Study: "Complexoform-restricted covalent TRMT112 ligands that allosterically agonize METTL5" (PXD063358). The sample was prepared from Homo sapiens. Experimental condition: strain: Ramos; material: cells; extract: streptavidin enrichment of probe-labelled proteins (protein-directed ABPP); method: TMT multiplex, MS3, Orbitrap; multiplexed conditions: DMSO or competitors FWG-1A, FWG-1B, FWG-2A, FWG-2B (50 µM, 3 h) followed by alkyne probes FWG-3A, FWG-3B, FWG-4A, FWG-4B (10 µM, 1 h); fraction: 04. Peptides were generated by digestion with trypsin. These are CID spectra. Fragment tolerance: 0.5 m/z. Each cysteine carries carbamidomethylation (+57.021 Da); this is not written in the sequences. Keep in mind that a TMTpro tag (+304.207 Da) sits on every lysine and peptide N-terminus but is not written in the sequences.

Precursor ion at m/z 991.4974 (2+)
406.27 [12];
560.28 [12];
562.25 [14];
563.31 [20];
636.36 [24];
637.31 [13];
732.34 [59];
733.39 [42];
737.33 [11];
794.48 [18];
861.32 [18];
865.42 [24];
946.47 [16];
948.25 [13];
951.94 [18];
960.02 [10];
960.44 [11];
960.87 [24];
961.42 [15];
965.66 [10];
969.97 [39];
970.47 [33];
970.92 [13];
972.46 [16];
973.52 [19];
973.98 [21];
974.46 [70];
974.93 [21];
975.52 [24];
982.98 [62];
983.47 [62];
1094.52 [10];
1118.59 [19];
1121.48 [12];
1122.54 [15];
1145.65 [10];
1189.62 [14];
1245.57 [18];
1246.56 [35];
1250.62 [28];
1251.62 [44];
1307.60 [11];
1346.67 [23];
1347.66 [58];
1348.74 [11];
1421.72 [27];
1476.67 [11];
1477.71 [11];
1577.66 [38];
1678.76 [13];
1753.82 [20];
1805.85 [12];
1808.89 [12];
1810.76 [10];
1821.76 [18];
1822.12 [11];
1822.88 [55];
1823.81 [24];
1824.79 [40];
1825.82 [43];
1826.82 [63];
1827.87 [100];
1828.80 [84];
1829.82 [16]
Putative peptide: TTETGAQQEGIGGLCR
Assignment confidence: confident
PTMs: only the fixed ones | Formula: C74[13C]7H137N23[15N]2O30S | Monoisotopic mass: 1980.9859 Da | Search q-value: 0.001 | Species: Homo sapiens | Measured neutral mass: 1980.980 Da | Order taken from the database: T2-E3, G13-R16
Assignments: y5+ = 562.25, y7+ = 732.34, y8+ = 861.32, y12+ = 1245.57, y13+ = 1346.67, b1+ = 406.27, b3+ = 636.36, b4+ = 737.33, b5+ = 794.48, b6+ = 865.42, b8+ = 1121.48, b9+ = 1250.62, b10+ = 1307.60, b12+ = 1477.71, y9-NH3+ = 972.46, parent-H2O++ = 982.98, parent-NH3++ = 983.47, b3+ M+1 = 637.31